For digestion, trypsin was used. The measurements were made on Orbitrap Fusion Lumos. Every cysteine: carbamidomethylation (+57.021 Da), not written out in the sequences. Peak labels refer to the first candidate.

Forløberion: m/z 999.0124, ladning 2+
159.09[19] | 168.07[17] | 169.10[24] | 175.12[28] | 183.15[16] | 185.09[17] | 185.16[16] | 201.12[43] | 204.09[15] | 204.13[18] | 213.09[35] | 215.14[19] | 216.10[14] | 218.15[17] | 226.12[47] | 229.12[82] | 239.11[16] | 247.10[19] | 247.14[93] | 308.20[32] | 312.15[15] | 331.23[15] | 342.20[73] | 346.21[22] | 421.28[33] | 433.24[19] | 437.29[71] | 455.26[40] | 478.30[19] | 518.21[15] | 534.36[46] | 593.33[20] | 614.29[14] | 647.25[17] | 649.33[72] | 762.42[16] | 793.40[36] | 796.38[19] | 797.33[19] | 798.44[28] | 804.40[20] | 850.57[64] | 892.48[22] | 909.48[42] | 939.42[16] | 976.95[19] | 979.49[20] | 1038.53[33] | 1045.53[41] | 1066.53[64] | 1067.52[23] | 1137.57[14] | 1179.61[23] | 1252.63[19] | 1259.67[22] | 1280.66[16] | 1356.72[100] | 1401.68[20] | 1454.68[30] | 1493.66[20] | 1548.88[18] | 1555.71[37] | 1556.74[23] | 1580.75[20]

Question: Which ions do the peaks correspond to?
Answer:
b(2) 247.14
y(10) 1066.53
y(2)-NH3 201.12
y(7) 793.40
y(11) 1179.61
b(3) 346.21
y(8) 892.48
y(9) 979.49
y(15) 1580.75
y(5) 593.33
y(4) 478.30
y(2) 218.15
y(12) 1280.66
y(3) 331.23

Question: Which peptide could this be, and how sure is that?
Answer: VFVAGENTISSVAEDFLAK (very strong, 99%)
Looks chimeric with: LDLVTSDDVEFLCQTLK (2+), giving b(2) 229.12, b(3) 342.20, y(5) 649.33, y(7) 909.48, y(8) 1038.53, y(12) 1454.68